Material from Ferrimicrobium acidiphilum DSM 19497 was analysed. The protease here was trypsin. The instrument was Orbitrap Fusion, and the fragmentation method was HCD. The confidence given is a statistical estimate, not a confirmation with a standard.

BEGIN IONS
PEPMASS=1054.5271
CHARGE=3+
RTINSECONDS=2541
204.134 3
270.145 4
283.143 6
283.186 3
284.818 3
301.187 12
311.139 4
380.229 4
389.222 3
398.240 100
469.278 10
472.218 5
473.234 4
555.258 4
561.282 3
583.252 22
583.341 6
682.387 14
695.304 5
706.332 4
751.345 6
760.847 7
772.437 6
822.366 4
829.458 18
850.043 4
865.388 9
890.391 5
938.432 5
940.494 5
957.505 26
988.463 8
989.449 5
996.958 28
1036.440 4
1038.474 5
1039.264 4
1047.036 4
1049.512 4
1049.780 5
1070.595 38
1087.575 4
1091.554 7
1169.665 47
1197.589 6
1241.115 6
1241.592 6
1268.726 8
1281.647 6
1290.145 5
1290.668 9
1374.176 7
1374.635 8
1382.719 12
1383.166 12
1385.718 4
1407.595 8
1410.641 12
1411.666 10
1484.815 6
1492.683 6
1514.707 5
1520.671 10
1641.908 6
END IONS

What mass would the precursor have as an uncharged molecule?
Subtract 1.00728 from the m/z and multiply the result by 3: 3160.559 Da.

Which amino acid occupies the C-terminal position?
The residue is lysine (K).

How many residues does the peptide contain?
31 residues in total.

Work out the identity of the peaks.
204.134 y2 +GK; 301.187 y3 +P; 398.240 y4 +P; 469.278 y5 +A; 682.387 y7 +VN; 829.458 y8 +F; 957.505 y9 +Q; 1070.595 y10 +I; 1169.665 y11 +V; 1268.726 y12 +V; 1641.908 y16; 1290.145 y26++; 1382.719 y28++ +GQ; 311.139 b2 +FY; 583.252 b5 +SGQ; 751.345 b7 +PA; 865.388 b8 +N; 1036.440 b10 +GN; 1407.595 b14; 1520.671 b15 +L; 380.229 y4-H2O; 940.494 y9-NH3; 1197.589 y24-NH3++; 1281.647 y26-NH3++; 1374.176 y28-NH3++; 283.143 a2; 555.258 a5; 1492.683 a15

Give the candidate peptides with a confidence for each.
1. FYSGQPANGNGGEQLSATNVVIQFVNAPPGK	99%

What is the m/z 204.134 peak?
The peak at m/z 204.134 comes from y2, that is, the last 2 residues (GK), charge 1+.